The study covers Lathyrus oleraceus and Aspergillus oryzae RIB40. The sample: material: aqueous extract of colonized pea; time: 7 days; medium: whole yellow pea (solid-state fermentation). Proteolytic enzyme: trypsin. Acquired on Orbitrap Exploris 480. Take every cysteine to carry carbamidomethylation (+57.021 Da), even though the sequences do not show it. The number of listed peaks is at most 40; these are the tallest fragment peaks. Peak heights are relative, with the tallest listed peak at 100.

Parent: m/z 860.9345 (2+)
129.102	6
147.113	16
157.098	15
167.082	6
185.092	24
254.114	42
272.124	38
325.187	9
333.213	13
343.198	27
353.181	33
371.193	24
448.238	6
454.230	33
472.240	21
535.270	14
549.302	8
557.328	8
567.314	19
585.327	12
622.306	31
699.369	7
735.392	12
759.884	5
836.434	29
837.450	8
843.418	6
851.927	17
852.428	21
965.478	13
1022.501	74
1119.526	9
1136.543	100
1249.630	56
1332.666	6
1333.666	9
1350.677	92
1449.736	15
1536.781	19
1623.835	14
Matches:
1. PSSVTLNGETLSSDSVK | near certain, 99%
PTMs: none | Calculated mass: 1719.8527 Da | Error: +1.0 ppm | Explained intensity: 95% | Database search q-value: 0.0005 | Source protein: Alpha-glucosidase (agdA, Q12558) | Neutral mass: 1719.854 Da | Stretches of unproven order: P1-S2, S15-V16
Fragment annotation: y11 at 1136.543; y13 at 1350.677; y10 at 1022.501; y12 at 1249.630; b3-18 at 254.114; b3 at 272.124; b4-18 at 353.181; b5-18 at 454.230; y6 at 622.306; y8 at 836.434; a4 at 343.198; b4 at 371.193; b2 at 185.092; precursor-17^2 at 852.428; b5 at 472.240; y15 at 1536.781; b6-18 at 567.314; precursor-18^2 at 851.927; y1 at 147.113; a2 at 157.098; y14 at 1449.736; y5 at 535.270; y3 at 333.213; y9 at 965.478; y7 at 735.392; b6 at 585.327; y11-17 at 1119.526; y13-18 M+1 at 1333.666; a6 at 557.328; b7 at 699.369; b2-18 at 167.082; y1-18 at 129.102; y4 at 448.238; y13-18 at 1332.666; y15-18^2 at 759.884